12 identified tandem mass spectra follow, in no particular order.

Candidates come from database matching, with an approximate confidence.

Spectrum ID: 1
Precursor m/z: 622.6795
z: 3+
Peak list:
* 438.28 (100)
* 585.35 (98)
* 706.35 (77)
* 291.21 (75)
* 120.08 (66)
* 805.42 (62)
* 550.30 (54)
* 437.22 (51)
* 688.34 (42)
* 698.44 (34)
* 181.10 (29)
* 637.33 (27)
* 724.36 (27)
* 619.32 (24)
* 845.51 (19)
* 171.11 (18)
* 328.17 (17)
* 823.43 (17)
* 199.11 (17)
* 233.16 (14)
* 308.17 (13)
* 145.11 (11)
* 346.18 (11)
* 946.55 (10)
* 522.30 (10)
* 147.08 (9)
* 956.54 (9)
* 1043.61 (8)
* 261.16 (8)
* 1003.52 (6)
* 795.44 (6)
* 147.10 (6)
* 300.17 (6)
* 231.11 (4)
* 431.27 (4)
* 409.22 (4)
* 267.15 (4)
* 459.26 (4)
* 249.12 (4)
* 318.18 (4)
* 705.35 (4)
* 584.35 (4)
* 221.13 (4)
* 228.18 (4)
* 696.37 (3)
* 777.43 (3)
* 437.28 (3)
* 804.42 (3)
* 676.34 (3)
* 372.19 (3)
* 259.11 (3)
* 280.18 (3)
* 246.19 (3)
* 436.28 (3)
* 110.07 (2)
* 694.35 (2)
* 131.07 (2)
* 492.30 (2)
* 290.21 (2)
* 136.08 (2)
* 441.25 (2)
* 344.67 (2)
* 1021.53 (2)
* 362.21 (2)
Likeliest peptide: (itraq4)-YEISSVPTFLFFK(itraq4)
ID confidence: firm
Molecular formula: C87[13C]6H136N16[15N]2O22; Protein's organism: Mus musculus
Fragment assignments: imm. F at 120.08, imm. Y at 136.08, intact tag at 145.11, int PT-CO at 171.11, int PT-H2O at 181.10, int PT at 199.11, int TF-CO at 221.13, int TF-H2O at 231.11, int FL-CO at 233.16, int TF at 249.12, int FL at 261.16, a1 at 280.18, y1 at 291.21, b1 at 308.17, int PTF-H2O at 328.17, int PTF at 346.18, int TFL at 362.21, a2 at 409.22, b2 at 437.22, y2 at 438.28, int PTFL at 459.26, y7++ at 522.30, b3 at 550.30, y3 at 585.35, b4-H2O at 619.32, b4 at 637.33, a5 at 696.37, y4 at 698.44, b5-H2O at 706.35, b5 at 724.36, a6 at 795.44, b6-H2O at 805.42, b6 at 823.43, y5 at 845.51, y6 at 946.55, b8-H2O at 1003.52, b8 at 1021.53, y7 at 1043.61

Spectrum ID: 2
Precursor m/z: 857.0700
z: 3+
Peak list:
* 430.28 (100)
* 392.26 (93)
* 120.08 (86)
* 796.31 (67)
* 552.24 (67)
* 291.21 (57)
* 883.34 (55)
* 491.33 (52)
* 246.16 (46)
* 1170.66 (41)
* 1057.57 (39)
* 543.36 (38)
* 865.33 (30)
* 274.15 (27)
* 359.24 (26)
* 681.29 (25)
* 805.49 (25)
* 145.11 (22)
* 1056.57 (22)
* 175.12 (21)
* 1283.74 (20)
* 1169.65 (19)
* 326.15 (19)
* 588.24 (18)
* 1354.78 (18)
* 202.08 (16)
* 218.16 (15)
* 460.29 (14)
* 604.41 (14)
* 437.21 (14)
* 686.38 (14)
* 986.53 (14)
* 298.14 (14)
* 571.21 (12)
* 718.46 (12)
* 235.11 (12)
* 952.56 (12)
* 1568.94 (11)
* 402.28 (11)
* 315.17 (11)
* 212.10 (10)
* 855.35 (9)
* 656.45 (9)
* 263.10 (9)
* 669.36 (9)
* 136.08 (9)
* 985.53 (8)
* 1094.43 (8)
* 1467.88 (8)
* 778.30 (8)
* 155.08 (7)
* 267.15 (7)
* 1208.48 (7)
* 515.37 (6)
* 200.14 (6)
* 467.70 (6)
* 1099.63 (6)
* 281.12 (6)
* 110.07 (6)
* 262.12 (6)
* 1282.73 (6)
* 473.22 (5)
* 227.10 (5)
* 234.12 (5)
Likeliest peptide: (itraq4)-EYDEDSPGGNFDFFSNLVTK(itraq4)
ID confidence: firm
Molecular formula: C110[13C]6H165N25[15N]2O39; Protein's organism: Mus musculus
Fragment assignments: imm. F at 120.08, imm. Y at 136.08, intact tag at 145.11, int PG at 155.08, int SN at 202.08, int PGG at 212.10, int NF-CO at 234.12, int FS at 235.11, a1 at 246.16, int NF at 262.12, int FD at 263.10, b1 at 274.15, y1 at 291.21, int SNL at 315.17, int PGGN at 326.15, y2 at 392.26, b2 at 437.21, int PGGNF at 473.22, y3 at 491.33, b3 at 552.24, int PGGNFD at 588.24, y4 at 604.41, b4 at 681.29, y5 at 718.46, b5-H2O at 778.30, b5 at 796.31, y6 at 805.49, a6 at 855.35, b6-H2O at 865.33, b6 at 883.34, y7 at 952.56, b9 at 1094.43, y8 at 1099.63, b10 at 1208.48

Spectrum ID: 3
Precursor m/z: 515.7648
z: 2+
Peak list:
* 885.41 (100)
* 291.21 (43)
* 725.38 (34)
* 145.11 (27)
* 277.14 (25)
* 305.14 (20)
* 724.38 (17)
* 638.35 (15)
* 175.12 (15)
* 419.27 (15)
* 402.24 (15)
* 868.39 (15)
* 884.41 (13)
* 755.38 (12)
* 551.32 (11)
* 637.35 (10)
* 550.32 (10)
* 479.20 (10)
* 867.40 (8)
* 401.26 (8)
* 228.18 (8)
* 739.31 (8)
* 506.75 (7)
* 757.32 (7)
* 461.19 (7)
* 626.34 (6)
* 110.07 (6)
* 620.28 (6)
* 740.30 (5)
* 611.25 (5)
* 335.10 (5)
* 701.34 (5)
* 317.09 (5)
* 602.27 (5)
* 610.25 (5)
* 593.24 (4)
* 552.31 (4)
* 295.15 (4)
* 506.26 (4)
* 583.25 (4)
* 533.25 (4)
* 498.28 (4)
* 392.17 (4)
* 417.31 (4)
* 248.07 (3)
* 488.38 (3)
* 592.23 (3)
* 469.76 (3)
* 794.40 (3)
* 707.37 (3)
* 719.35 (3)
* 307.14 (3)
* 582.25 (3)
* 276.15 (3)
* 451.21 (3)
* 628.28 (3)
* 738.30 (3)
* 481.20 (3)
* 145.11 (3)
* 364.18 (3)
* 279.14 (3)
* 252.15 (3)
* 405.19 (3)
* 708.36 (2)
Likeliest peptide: (itraq4)-MEQSVHR
ID confidence: good
Molecular formula: C39[13C]3H71N14[15N]O13S; Protein's organism: Mus musculus
Fragment assignments: imm. H at 110.07, intact tag at 145.11, y1 at 175.12, b1 at 276.15, y2-NH3 at 295.15, b2 at 405.19, y4 at 498.28, b3 at 533.25, b4-H2O at 602.27, b4 at 620.28, y5 at 626.34, b5-H2O at 701.34, b5 at 719.35, y6 at 755.38

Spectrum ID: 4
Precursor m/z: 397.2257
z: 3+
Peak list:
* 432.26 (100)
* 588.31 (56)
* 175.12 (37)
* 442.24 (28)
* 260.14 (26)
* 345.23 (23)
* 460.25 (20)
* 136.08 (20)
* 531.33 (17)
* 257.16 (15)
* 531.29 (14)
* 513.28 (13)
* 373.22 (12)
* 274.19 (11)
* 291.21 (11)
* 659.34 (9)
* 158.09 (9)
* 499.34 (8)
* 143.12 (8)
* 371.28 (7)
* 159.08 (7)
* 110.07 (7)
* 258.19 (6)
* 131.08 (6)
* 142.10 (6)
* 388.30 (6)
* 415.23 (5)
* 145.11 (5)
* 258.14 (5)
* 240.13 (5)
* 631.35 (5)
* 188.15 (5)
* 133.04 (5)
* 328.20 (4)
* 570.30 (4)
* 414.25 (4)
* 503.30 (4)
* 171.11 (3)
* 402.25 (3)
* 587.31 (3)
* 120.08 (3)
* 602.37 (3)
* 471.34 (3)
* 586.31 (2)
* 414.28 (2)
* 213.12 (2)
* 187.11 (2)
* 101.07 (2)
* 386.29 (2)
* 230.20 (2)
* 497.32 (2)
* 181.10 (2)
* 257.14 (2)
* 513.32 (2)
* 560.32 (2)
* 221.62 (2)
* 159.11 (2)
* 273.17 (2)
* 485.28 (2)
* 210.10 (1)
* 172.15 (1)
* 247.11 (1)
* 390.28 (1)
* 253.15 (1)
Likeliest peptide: (itraq4)-DLSAGAVSAVR
ID confidence: firm
Molecular formula: C47[13C]3H88N15[15N]O17; Protein's organism: Mus musculus
Fragment assignments: int SA-CO at 131.08, int AV-CO at 143.12, intact tag at 145.11, y1-NH3 at 158.09, int SA at 159.08, int VS-CO at 159.11, int AV at 171.11, y1 at 175.12, int VS at 187.11, int AVS-H2O at 240.13, y2-NH3 at 257.16, int AVS at 258.14, b1 at 260.14, y2 at 274.19, y3-NH3 at 328.20, y3 at 345.23, b2 at 373.22, y4-H2O at 414.25, y4-NH3 at 415.23, y4 at 432.26, b3-H2O at 442.24, b3 at 460.25, a4 at 503.30, b4-H2O at 513.28, y5-H2O at 513.32, b4 at 531.29, y5 at 531.33, a5 at 560.32, b5-H2O at 570.30, b5 at 588.31, y6 at 602.37, a6 at 631.35, b6 at 659.34

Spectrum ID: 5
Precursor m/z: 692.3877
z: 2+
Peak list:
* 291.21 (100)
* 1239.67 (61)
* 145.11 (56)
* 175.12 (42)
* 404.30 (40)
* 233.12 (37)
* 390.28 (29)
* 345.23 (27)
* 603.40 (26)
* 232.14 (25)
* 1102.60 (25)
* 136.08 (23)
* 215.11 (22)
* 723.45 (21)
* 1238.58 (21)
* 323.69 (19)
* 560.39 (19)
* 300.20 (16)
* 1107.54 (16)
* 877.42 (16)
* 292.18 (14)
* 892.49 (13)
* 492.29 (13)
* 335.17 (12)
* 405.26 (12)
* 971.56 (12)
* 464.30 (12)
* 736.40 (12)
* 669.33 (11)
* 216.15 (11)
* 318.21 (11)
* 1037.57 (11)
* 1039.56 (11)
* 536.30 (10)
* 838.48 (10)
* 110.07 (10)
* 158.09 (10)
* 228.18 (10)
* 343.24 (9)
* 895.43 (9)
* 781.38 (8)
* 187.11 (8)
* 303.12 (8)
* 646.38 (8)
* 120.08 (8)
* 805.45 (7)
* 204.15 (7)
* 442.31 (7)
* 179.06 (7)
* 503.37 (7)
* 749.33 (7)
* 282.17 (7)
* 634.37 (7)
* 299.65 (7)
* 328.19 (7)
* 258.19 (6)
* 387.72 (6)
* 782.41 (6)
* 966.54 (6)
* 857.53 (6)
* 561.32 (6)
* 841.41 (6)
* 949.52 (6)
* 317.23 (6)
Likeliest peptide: (itraq4)-HMNSAGVLAALR
ID confidence: good
Molecular formula: C56[13C]3H102N19[15N]O16S; Protein's organism: Mus musculus
Fragment assignments: imm. H at 110.07, intact tag at 145.11, y1-NH3 at 158.09, y1 at 175.12, b1 at 282.17, b7 at 841.41, y9 at 857.53, y10 at 971.56, y11 at 1102.60

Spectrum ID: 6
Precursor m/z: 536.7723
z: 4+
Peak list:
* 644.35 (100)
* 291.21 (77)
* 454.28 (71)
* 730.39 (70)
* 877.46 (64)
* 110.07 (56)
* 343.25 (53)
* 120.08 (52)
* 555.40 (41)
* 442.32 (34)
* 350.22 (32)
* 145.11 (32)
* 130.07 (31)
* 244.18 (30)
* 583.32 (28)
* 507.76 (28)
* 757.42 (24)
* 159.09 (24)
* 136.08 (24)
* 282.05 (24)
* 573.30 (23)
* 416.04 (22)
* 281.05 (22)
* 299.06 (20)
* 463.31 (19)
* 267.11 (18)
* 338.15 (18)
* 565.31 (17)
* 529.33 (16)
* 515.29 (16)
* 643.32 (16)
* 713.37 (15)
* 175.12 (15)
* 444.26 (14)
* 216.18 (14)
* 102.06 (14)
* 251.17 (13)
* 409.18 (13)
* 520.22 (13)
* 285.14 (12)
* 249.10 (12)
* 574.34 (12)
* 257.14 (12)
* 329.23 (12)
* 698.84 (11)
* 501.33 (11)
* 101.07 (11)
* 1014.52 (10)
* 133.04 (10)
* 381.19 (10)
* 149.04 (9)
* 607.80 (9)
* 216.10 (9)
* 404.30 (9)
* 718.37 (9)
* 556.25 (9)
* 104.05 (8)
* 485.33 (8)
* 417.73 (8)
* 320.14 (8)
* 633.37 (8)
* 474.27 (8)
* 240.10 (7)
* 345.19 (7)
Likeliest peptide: (itraq4)-VVWDSQAAEHFFEYK(itraq4)
ID confidence: firm
Molecular formula: C96[13C]6H142N22[15N]2O27; Protein's organism: Mus musculus
Fragment assignments: imm. Q at 101.07, imm. E at 102.06, imm. H at 110.07, imm. F at 120.08, imm. Y at 136.08, intact tag at 145.11, imm. W at 159.09, int SQ at 216.10, a1 at 216.18, b1 at 244.18, int EH-H2O at 249.10, int HF-CO at 257.14, int EH at 267.11, int HF at 285.14, y1 at 291.21, int AEH-H2O at 320.14, int AEH at 338.15, b2 at 343.25, int AAEH at 409.18, y2 at 454.28, a3 at 501.33, y6++ at 507.76, b3 at 529.33, y3-H2O at 565.31, y3 at 583.32, y8++ at 607.80, y9++ at 643.32, b4 at 644.35, b11-H2O++ at 698.84, b5-H2O at 713.37, y4 at 730.39, y5 at 877.46, y6 at 1014.52

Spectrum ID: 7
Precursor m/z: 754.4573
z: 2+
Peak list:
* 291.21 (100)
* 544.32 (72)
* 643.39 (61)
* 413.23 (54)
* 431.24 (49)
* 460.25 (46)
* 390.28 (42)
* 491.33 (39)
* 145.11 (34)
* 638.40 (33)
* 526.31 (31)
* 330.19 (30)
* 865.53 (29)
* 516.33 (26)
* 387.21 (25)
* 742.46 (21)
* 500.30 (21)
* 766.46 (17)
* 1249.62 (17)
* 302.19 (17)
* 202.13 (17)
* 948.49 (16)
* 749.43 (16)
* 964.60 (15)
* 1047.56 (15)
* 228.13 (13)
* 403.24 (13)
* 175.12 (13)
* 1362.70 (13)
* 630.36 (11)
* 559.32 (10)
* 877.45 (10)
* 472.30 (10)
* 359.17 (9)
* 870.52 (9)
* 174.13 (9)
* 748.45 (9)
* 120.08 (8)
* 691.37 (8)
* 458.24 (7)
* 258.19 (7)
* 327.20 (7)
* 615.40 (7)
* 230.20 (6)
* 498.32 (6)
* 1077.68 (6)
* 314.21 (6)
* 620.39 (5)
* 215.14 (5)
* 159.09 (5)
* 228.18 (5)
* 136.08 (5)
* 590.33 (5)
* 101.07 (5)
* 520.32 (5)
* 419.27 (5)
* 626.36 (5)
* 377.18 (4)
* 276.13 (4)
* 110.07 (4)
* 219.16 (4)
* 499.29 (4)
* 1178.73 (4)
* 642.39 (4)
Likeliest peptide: (itraq4)-GQTLVVQFTVK(itraq4)
ID confidence: firm
Molecular formula: C64[13C]6H118N16[15N]2O18; Protein's organism: Mus musculus
Fragment assignments: imm. Q at 101.07, imm. F at 120.08, intact tag at 145.11, a1 at 174.13, b1 at 202.13, int TL at 215.14, int VQ at 228.13, int QF at 276.13, y1 at 291.21, a2 at 302.19, int TLV at 314.21, int VVQ at 327.20, b2 at 330.19, int QFT-H2O at 359.17, int QFT at 377.18, y2 at 390.28, a3 at 403.24, b3-H2O at 413.23, b3 at 431.24, y3 at 491.33, a4 at 516.33, b4-H2O at 526.31, b4 at 544.32, a5 at 615.40, y4-H2O at 620.39, b5-NH3 at 626.36, y4 at 638.40, b5 at 643.39, b6 at 742.46, y5-H2O at 748.45, y5-NH3 at 749.43, y5 at 766.46, y6 at 865.53, b7 at 870.52, y7 at 964.60, y8 at 1077.68, y9 at 1178.73

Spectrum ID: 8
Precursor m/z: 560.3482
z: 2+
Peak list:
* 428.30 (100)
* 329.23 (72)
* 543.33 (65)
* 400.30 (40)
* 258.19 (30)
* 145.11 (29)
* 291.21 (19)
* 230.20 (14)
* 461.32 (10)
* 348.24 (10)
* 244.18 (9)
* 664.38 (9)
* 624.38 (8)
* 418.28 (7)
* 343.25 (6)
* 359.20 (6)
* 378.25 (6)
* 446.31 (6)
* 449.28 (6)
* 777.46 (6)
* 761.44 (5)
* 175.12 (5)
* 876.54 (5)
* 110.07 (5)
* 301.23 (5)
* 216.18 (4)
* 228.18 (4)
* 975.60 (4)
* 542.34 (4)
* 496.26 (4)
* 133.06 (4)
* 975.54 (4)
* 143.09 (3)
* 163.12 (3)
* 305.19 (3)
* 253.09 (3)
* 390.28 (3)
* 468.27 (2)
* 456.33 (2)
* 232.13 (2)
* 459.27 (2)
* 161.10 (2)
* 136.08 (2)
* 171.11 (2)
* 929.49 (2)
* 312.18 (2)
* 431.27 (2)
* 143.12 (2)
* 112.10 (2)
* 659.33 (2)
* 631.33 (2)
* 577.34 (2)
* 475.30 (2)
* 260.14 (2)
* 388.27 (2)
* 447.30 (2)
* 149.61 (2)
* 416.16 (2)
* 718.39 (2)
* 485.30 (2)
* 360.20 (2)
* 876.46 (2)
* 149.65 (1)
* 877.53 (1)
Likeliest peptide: (itraq4)-VVLSQASK(itraq4)
ID confidence: good
Molecular formula: C44[13C]6H90N12[15N]2O14; Protein's organism: Mus musculus
Fragment assignments: intact tag at 145.11, a1 at 216.18, b1 at 244.18, y1 at 291.21, b2 at 343.25, y2 at 378.25, y3-H2O at 431.27, y3 at 449.28, b3 at 456.33, y4 at 577.34, y5 at 664.38, y6 at 777.46

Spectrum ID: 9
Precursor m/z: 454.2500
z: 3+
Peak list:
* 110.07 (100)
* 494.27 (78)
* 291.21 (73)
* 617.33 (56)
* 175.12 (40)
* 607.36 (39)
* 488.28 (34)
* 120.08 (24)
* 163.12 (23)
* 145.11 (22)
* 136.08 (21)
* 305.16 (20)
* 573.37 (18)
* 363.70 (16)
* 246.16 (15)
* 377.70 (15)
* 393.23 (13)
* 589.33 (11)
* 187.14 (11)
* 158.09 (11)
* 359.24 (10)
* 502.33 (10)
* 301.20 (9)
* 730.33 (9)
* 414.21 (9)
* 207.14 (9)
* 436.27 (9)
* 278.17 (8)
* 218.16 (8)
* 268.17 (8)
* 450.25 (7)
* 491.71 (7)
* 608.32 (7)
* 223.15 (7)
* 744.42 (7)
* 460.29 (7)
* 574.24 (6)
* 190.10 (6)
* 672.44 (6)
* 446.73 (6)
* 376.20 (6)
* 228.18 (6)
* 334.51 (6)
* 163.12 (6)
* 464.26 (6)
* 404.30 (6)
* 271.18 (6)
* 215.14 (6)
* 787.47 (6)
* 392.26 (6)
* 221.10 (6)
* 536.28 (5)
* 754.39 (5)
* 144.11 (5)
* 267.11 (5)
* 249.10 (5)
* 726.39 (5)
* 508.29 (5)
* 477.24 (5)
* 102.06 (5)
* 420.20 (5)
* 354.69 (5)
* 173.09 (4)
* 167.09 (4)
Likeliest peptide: (itraq4)-TLEEHITAFR
ID confidence: firm
Molecular formula: C58[13C]3H97N16[15N]O18; Protein's organism: Mus musculus
Fragment assignments: imm. E at 102.06, imm. H at 110.07, imm. F at 120.08, intact tag at 145.11, y1-NH3 at 158.09, int TA at 173.09, y1 at 175.12, int IT-CO at 187.14, int IT at 215.14, a1 at 218.16, b1 at 246.16, int EH-H2O at 249.10, int EH at 267.11, y2-NH3 at 305.16, b2 at 359.24, y3-NH3 at 376.20, b5++ at 377.70, y3 at 393.23, a3 at 460.29, y4-NH3 at 477.24, b3 at 488.28, y4 at 494.27, a4 at 589.33, y5 at 607.36, b4 at 617.33, a5 at 726.39, y6 at 744.42, b5 at 754.39

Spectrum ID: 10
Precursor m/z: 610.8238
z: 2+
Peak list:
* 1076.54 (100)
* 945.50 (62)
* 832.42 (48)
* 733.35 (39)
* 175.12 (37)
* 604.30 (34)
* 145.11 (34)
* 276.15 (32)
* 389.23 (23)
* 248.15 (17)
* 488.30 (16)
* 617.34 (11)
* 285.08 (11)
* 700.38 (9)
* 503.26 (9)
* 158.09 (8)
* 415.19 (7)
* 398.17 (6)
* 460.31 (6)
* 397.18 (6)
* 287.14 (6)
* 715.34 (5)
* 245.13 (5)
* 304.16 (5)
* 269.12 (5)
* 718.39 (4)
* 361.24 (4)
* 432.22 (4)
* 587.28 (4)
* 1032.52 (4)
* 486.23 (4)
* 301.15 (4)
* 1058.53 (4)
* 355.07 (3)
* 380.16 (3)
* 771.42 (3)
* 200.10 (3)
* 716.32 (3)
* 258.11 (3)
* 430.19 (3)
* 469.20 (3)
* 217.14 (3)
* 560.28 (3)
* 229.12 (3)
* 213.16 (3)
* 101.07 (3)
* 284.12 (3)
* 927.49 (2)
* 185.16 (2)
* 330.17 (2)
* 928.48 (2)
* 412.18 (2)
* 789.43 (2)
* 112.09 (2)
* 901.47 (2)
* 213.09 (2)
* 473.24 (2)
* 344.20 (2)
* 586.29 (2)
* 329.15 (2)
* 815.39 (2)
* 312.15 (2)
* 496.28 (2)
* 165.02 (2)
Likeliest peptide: (itraq4)-MLVETAQER
ID confidence: firm
Molecular formula: C48[13C]3H89N14[15N]O17S
Fragment assignments: imm. Q at 101.07, imm. R-NH3 at 112.09, intact tag at 145.11, y1-NH3 at 158.09, y1 at 175.12, int LV-CO at 185.16, int AQ at 200.10, int LV at 213.16, int VE at 229.12, a1 at 248.15, int QE at 258.11, b1 at 276.15, y2-NH3 at 287.14, int TAQ at 301.15, y2 at 304.16, int VET-H2O at 312.15, int AQE at 329.15, int VET at 330.17, a2 at 361.24, b2 at 389.23, y3-NH3 at 415.19, int ETAQ at 430.19, y3 at 432.22, a3 at 460.31, y4-NH3 at 486.23, b3 at 488.30, y4 at 503.26, y5-H2O at 586.29, y5-NH3 at 587.28, y5 at 604.30, b4 at 617.34, b5-H2O at 700.38, y6-H2O at 715.34, y6-NH3 at 716.32, b5 at 718.39, y6 at 733.35, b6-H2O at 771.42, b6 at 789.43, y7-NH3 at 815.39, y7 at 832.42, y8-H2O at 927.49, y8-NH3 at 928.48, y8 at 945.50

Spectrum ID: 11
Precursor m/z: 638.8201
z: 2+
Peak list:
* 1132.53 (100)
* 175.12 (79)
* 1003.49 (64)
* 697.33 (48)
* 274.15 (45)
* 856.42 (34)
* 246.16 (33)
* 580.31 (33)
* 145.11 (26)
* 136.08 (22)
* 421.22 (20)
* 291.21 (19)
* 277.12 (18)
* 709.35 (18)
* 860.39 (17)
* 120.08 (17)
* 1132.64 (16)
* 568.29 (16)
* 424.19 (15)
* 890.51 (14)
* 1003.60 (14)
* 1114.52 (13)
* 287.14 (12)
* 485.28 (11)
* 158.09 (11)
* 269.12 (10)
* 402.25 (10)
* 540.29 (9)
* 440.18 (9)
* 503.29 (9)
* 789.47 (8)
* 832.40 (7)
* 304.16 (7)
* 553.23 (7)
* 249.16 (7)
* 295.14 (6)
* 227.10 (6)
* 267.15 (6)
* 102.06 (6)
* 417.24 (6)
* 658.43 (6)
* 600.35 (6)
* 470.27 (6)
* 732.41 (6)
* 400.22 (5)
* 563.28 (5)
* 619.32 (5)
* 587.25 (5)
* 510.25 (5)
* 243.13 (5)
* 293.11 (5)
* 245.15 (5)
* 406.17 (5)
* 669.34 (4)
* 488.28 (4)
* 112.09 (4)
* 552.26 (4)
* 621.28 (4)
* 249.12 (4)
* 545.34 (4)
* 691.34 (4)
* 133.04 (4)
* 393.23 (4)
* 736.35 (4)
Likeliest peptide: (itraq4)-EFFEYIER
ID confidence: firm
Molecular formula: C58[13C]3H85N12[15N]O17; Protein's organism: Mus musculus
Fragment assignments: imm. E at 102.06, imm. R-NH3 at 112.09, imm. F at 120.08, imm. Y at 136.08, intact tag at 145.11, y1-NH3 at 158.09, y1 at 175.12, int IE at 243.13, a1 at 246.16, int FE-CO at 249.12, int FF-CO at 267.15, b1 at 274.15, int FE at 277.12, y2-NH3 at 287.14, int EY at 293.11, int FF at 295.14, y2 at 304.16, a2 at 393.23, y3-NH3 at 400.22, int FFE-H2O at 406.17, y3 at 417.24, b2 at 421.22, int FFE at 424.19, int FEY at 440.18, a3 at 540.29, y4-NH3 at 563.28, b3 at 568.29, y4 at 580.31, int FFEY at 587.25, a4 at 669.34, y5-H2O at 691.34, b4 at 697.33, y5 at 709.35, a5 at 832.40, y6 at 856.42, b5 at 860.39, y7 at 1003.49

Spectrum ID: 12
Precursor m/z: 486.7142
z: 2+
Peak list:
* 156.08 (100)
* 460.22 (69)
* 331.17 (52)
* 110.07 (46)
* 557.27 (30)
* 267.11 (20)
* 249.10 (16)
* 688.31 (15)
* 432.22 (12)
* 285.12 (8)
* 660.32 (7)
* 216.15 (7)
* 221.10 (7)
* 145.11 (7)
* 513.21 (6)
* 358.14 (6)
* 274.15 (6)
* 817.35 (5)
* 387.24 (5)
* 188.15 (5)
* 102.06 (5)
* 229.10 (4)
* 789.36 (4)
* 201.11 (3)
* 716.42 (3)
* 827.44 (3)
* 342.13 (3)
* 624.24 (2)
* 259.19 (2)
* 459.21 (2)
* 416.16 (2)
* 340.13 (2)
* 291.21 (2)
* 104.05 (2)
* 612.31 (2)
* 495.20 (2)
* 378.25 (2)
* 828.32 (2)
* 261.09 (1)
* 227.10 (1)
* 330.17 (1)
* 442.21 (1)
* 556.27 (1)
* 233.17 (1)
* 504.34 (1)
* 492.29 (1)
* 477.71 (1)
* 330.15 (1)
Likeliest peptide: (itraq4)-ADEPMEH
ID confidence: firm
Molecular formula: C37[13C]3H61N10[15N]O15S; Protein's organism: Mus musculus
Fragment assignments: imm. E at 102.06, imm. M at 104.05, imm. H at 110.07, intact tag at 145.11, y1 at 156.08, a1 at 188.15, int PM-CO at 201.11, b1 at 216.15, int EP at 227.10, int PM at 229.10, int ME at 261.09, y2-H2O at 267.11, y2 at 285.12, b2 at 331.17, int EPM-H2O at 340.13, int DEP at 342.13, int EPM at 358.14, y3 at 416.16, a3 at 432.22, b3-H2O at 442.21, b3 at 460.22, precursor-H2O++ at 477.71, y4-H2O at 495.20, y4 at 513.21, b4 at 557.27, y5-H2O at 624.24, a5 at 660.32, b5 at 688.31, a6 at 789.36, b6 at 817.35

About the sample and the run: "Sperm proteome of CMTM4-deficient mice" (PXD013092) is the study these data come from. The sample derives from Mus musculus. Sample conditions: material: sperm; itraq mix: Cmtm4 knockout and wild type. Digested with trypsin. Run on Q Exactive.